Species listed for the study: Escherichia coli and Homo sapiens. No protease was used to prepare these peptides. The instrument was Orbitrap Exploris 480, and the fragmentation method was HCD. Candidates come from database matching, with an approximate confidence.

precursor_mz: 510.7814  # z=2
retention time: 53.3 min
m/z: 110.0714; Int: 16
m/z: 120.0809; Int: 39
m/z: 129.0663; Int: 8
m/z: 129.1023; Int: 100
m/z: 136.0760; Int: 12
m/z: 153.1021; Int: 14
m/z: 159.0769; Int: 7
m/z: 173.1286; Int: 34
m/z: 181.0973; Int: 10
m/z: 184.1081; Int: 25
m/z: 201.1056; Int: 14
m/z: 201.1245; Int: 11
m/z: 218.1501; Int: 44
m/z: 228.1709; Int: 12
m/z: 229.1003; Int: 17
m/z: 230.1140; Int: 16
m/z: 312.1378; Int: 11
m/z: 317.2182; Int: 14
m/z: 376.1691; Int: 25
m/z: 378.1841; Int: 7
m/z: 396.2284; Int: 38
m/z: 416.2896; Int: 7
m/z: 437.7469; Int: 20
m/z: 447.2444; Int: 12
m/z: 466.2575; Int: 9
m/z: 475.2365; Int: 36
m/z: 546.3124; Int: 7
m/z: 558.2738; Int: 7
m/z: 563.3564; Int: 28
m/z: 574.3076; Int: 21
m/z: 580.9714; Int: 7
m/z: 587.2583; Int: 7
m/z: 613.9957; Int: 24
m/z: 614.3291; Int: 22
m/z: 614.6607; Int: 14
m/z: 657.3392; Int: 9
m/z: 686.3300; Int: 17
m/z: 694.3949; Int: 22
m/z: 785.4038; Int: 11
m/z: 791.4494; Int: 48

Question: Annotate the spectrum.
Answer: 218.1501 -> y2 | 317.2182 -> y3 | 416.2896 -> y4 | 563.3564 -> y5 | 694.3949 -> y6 | 791.4494 -> y7 | 396.2284 -> y7 2+ | 129.0663 -> b2 | 230.1140 -> b3 | 466.2575 -> b9 2+ | 201.1245 -> y2-NH3 | 437.7469 -> y8-H2O 2+ | 686.3300 -> b7-H2O | 785.4038 -> b8-H2O | 159.0769 -> internal-GT | 201.1056 -> internal-PM-CO | 228.1709 -> internal-VK | 229.1003 -> internal-PM | 376.1691 -> internal-PMF | 378.1841 -> internal-MFV | 475.2365 -> internal-PMFV | 574.3076 -> internal-PMFVV | 120.0809 -> immonium F

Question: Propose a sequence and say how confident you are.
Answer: AGTPMFVVKA
Assignment confidence: 0.99

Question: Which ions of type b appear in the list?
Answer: b2, b3 and b9.

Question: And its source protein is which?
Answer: Elongation factor 2 (EEF2, P13639, Homo sapiens), residues 777 to 786.

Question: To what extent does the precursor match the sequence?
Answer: The expected m/z is 510.7810, making the error +0.8 ppm.